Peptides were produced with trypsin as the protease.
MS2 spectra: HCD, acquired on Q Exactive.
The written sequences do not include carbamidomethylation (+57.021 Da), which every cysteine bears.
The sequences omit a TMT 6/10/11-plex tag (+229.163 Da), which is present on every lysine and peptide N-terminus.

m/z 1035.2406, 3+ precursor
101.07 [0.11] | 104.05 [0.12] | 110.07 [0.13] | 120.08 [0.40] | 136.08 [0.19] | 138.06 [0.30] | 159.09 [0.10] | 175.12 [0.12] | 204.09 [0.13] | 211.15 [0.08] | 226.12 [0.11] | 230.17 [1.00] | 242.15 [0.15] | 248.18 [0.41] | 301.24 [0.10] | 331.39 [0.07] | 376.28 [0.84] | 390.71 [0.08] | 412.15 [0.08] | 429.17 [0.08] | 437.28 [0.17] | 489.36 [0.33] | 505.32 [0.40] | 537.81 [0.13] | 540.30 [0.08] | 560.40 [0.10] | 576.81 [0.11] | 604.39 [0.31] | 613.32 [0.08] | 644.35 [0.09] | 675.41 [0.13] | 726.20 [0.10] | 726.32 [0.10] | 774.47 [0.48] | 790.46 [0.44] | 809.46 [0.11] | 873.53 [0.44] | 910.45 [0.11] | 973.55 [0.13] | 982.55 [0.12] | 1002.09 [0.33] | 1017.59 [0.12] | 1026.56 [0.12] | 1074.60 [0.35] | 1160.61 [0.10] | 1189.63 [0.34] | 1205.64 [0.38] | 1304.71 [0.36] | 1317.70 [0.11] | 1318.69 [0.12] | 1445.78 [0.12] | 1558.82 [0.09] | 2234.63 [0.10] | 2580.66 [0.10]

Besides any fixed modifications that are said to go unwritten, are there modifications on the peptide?
None.

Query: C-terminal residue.
Lysine (K).

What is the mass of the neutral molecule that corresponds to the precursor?
Neutral mass = 3 × (m/z − 1.00728) = 3102.700 Da.

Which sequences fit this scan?
GLFQVVSGGMVLQLQQGDQVWVEK [secure]

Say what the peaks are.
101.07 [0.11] imm Q | 104.05 [0.12] imm M | 110.07 [0.13] unassigned | 120.08 [0.40] imm F | 136.08 [0.19] unassigned | 138.06 [0.30] unassigned | 159.09 [0.10] imm W | 175.12 [0.12] unassigned | 204.09 [0.13] unassigned | 211.15 [0.08] unassigned | 226.12 [0.11] unassigned | 230.17 [1.00] unassigned | 242.15 [0.15] int LQ | 248.18 [0.41] unassigned | 301.24 [0.10] unassigned | 331.39 [0.07] unassigned | 376.28 [0.84] y1 | 390.71 [0.08] unassigned | 412.15 [0.08] unassigned | 429.17 [0.08] int QQGD | 437.28 [0.17] unassigned | 489.36 [0.33] unassigned | 505.32 [0.40] y2 | 537.81 [0.13] unassigned | 540.30 [0.08] unassigned | 560.40 [0.10] unassigned | 576.81 [0.11] unassigned | 604.39 [0.31] y3 | 613.32 [0.08] unassigned | 644.35 [0.09] unassigned | 675.41 [0.13] b4 | 726.20 [0.10] unassigned | 726.32 [0.10] unassigned | 774.47 [0.48] b5 | 790.46 [0.44] y4 | 809.46 [0.11] unassigned | 873.53 [0.44] b6 | 910.45 [0.11] unassigned | 973.55 [0.13] unassigned | 982.55 [0.12] unassigned | 1002.09 [0.33] unassigned | 1017.59 [0.12] b8 | 1026.56 [0.12] unassigned | 1074.60 [0.35] b9 | 1160.61 [0.10] unassigned | 1189.63 [0.34] y8 | 1205.64 [0.38] b10 | 1304.71 [0.36] b11 | 1317.70 [0.11] y9 | 1318.69 [0.12] y9 isotope | 1445.78 [0.12] y10 | 1558.82 [0.09] y11 | 2234.63 [0.10] unassigned | 2580.66 [0.10] unassigned

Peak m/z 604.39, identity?
That's y3 at m/z 604.39, in other words the last 3 residues (VEK), charge 1+.

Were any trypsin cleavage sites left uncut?
No missed cleavages.

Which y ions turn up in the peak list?
y1, y2, y3, y4, y8, y9, y10 and y11.